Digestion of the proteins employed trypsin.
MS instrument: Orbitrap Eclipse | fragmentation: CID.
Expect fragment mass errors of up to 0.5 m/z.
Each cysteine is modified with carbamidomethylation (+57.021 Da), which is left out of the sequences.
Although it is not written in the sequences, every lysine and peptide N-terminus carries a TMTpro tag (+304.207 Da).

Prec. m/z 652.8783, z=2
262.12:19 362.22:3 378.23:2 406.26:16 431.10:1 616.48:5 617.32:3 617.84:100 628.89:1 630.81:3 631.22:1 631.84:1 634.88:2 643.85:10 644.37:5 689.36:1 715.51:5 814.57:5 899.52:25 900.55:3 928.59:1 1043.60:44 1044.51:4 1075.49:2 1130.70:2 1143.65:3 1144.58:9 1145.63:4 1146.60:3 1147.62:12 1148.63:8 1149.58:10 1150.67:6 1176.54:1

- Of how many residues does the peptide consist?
  A total of 9 residues.

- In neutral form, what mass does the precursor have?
  Multiplying (m/z − 1.00728) by 2 gives a neutral mass of 1303.742 Da.

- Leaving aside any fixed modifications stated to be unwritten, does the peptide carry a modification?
  No, none to report.

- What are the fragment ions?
  y2 at 262.12; y8 at 899.52; b1 at 406.26; b3 at 616.48; b4 at 715.51; b5 at 814.57; b6 at 928.59; b7 at 1043.60; b8 at 1130.70; parent-H2O^2 at 643.85; y8 isotope at 900.55; b7 isotope at 1044.51

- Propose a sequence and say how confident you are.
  {"TPIVVNDSR": 0.99}

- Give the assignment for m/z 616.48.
  For m/z 616.48, the assignment is b3: the first 3 residues (TPI), charge 1+.

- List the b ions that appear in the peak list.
  b1, b3, b4, b5, b6, b7 and b8.

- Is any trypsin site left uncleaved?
  Missed cleavages: none.

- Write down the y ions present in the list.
  y2 and y8.